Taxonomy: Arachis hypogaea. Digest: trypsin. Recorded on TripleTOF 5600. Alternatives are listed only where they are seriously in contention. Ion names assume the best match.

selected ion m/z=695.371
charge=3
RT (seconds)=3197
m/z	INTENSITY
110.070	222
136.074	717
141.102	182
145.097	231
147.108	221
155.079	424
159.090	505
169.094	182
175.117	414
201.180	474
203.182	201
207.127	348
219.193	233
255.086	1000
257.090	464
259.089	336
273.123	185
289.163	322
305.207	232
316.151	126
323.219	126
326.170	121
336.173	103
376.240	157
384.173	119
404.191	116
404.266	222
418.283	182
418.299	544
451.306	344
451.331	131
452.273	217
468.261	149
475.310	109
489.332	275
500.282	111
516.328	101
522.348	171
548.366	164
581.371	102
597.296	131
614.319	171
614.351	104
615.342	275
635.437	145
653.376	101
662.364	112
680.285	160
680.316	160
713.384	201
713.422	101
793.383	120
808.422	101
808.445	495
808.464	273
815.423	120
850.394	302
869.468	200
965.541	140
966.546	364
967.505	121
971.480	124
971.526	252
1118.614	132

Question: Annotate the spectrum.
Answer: 175.117 = y1, 500.282 = y4, 614.319 = y5, 713.384 = y6, 869.468 = y8, 966.546 = y9, 418.299 = b1, 489.332 = b2, 808.445 = b5, 971.526 = b6, 273.123 = y2-17, 597.296 = y5-17, 326.170 = internal-PLD, 136.074 = immonium Y

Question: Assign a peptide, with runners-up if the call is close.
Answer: (itraq8)-LAFGDYFPGVVNPLDR
ID confidence: 99%

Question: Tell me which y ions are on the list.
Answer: y1, y4, y5, y6, y8 and y9.

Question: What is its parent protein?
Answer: Endoplasmic reticulum-Golgi intermediate compartment protein (Ahy_A07g035641, A0A445CE87), residues 253 to 268.

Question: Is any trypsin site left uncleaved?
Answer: None.